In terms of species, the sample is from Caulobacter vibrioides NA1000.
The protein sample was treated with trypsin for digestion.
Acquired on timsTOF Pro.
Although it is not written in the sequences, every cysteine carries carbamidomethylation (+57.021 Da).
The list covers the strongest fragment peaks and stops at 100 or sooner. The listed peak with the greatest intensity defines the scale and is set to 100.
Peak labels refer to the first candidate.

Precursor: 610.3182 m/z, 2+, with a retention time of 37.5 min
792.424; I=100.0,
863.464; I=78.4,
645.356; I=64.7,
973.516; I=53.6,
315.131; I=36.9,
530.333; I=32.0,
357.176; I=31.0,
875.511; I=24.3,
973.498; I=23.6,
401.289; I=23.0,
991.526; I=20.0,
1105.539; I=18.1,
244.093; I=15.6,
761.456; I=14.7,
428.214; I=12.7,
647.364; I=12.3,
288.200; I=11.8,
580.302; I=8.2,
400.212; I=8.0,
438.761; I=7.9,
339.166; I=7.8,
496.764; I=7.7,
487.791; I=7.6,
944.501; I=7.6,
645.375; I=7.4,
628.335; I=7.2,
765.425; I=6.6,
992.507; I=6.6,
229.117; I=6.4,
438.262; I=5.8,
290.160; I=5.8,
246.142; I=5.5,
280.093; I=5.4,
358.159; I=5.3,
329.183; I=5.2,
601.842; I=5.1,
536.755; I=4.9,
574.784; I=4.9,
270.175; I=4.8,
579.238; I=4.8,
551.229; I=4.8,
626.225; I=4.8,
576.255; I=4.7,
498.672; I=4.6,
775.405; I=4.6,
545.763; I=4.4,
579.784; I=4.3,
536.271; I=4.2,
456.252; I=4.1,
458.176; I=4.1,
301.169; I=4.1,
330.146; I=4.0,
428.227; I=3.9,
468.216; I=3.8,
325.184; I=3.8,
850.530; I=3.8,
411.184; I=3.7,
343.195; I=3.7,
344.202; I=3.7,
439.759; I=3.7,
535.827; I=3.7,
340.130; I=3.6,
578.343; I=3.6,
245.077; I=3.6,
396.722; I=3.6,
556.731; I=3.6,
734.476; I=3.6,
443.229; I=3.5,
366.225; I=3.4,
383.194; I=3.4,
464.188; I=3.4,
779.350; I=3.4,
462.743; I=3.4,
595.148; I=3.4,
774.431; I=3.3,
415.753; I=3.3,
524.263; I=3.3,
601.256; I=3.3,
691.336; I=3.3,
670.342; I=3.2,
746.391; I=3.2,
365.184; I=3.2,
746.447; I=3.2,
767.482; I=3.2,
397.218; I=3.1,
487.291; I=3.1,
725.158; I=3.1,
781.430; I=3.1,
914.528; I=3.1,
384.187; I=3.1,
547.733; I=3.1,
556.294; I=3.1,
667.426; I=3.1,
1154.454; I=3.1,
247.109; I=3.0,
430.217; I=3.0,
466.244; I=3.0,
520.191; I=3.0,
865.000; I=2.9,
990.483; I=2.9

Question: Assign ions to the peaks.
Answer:
ion	m/z
y2	288.200
y3	401.289
y4	530.333
y5	645.356
y6	792.424
y6 2+	396.722
y7	863.464
y8	991.526
b2	229.117
b3	357.176
b4	428.214
y5-NH3	628.335
y6-NH3	775.405
y8-H2O	973.516
b3-H2O	339.166
b4-NH3	411.184
a3	329.183
internal DQ	244.093
internal DE	245.077
internal DQA	315.131
internal DEI	358.159

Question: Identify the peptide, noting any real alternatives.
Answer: LDQAFDEIIR
Confidence in the match: secure